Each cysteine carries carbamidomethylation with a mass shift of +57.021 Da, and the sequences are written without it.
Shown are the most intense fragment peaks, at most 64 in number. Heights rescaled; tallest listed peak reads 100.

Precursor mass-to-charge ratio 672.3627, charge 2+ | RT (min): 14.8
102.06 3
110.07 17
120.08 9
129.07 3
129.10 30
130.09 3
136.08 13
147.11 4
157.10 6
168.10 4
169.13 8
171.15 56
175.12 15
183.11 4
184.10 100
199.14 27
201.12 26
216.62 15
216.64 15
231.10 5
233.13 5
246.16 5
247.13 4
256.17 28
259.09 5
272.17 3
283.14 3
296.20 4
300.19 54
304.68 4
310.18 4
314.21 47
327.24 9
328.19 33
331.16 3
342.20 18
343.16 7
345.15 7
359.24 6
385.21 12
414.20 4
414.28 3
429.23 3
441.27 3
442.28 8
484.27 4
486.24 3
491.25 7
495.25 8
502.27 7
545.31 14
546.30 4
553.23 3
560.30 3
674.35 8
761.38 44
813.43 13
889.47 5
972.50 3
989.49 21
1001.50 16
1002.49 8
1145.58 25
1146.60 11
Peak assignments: 175.12 [y_1], 246.16 [y_2], 359.24 [y_3], 545.31 [y_5], 674.35 [y_6], 761.38 [y_7], 989.49 [y_8], 495.25 [y_8(2+)], 1145.58 [y_10], 199.14 [b_2], 256.17 [b_3], 486.24 [y_8-18(2+)], 171.15 [a_2], 385.21 [internal GVK[Succinyl]], 484.27 [internal VGVK[Succinyl]], 102.06 [E immonium]
Sequence: VVGVK[Succinyl]SEGEIAR (confidence 0.99)
Formula: C57H98N16O21
Monoisotopic mass: 1342.7092 Da
Error: +1.2 ppm
From protein: Rab GDP dissociation inhibitor beta (Gdi2, Q61598)
Location: 265-276
Taxon: Mus musculus
Neutral mass: 1342.711 Da

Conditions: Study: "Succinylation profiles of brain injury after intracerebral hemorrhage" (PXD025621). Taxonomy: Mus musculus. The study asks how lysine succinylation of brain proteins changes after intracerebral hemorrhage in mice. Hemorrhage was induced by collagenase injection into the left striatum, with saline-injected sham controls. Brain tissue was taken 3 days later for label-free quantitative succinylproteomics, with three biological replicates per group. Experimental condition: strain: C57BL/6; material: brain tissue; treatment: sham (saline injection); time: 3 days after surgery; extract: succinyllysine-enriched peptides. Digestion of the proteins employed trypsin. The measurements used Q Exactive HF as the mass spectrometer and HCD for fragmentation.